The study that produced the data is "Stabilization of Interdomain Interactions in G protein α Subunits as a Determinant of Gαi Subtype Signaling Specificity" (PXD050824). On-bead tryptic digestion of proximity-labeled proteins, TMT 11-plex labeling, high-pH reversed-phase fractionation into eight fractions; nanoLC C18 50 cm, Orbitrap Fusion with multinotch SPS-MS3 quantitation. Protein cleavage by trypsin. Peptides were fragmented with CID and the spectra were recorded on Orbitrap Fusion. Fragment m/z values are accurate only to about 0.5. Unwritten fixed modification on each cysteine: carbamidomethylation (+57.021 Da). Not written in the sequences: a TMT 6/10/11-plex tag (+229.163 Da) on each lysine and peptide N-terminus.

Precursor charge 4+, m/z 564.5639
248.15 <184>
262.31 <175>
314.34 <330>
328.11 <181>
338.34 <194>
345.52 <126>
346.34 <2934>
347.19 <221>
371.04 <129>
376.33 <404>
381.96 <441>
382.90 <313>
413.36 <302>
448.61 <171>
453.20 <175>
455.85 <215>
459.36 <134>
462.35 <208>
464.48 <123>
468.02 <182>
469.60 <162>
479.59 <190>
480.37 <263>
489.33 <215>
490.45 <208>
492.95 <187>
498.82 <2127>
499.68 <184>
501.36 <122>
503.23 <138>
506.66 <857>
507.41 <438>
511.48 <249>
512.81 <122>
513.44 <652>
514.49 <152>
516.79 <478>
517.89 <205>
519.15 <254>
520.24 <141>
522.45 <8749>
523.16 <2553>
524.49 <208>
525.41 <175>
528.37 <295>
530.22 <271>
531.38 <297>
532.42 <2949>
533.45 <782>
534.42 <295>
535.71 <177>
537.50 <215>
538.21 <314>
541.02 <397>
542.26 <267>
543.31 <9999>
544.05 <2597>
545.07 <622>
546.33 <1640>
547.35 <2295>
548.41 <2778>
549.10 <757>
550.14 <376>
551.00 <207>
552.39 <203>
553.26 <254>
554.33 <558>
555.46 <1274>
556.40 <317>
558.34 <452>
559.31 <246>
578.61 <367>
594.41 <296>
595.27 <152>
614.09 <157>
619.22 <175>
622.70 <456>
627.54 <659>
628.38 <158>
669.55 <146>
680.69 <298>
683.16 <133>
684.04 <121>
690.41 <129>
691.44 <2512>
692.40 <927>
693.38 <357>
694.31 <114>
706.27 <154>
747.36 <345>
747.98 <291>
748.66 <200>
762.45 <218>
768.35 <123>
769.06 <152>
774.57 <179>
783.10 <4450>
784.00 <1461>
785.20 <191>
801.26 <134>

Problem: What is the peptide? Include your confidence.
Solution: QCHKPQQQAPAM(ox)K
Probability correct: 99%
Close rivals: nothing close

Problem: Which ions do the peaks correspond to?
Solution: [(522.45, "b9+++"), (783.10, "b9++"), (346.34, "y4++"), (523.16, "y2"), (691.44, "y4"), (498.82, "b8+++"), (555.46, "b5++"), (692.40, "y4 isotope"), (506.66, "b4++"), (376.33, "y1"), (594.41, "y3"), (762.45, "y5"), (595.27, "y3 isotope")]